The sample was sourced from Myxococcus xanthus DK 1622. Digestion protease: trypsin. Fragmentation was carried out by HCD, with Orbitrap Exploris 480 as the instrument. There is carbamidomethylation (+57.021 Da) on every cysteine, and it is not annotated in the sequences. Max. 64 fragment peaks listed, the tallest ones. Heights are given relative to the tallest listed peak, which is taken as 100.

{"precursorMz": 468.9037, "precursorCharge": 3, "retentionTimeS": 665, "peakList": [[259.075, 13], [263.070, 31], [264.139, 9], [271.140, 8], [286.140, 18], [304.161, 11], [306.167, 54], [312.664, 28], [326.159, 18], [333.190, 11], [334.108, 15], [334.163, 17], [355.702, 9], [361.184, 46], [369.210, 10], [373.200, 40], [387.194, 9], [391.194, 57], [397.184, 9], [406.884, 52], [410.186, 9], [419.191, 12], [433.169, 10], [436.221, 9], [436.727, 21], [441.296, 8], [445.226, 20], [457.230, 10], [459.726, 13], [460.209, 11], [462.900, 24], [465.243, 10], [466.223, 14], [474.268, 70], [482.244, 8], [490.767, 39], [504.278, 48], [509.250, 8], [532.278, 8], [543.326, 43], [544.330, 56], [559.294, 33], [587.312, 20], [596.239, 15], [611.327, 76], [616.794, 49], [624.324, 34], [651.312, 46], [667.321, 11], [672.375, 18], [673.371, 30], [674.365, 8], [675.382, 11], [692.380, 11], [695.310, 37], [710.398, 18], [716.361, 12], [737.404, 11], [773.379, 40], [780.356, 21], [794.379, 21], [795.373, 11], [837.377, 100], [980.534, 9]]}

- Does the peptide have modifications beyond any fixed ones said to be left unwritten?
  The answer is no.

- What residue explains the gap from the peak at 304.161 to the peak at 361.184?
  Gap of 57.023 observed, consistent with residue mass 57.021 for glycine (G).

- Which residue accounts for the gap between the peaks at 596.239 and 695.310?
  For a gap of 99.071, the match is valine (V), with residue mass 99.068.

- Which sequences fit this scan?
  ADTHGNVVHLGER
Conf.: high

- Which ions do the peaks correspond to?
  271.140 (int GNV), 304.161 (y2), 306.167 (y5++), 355.702 (y6++), 361.184 (y3), 373.200 (y10+++), 406.884 (y11+++), 445.226 (y12+++), 462.900 (precursor-H2O+++), 466.223 (b9++), 474.268 (y4), 490.767 (y9++), 559.294 (y10++), 596.239 (b6), 611.327 (y5), 667.321 (a7), 692.380 (y6-H2O), 695.310 (b7), 710.398 (y6), 794.379 (b8), 980.534 (y9)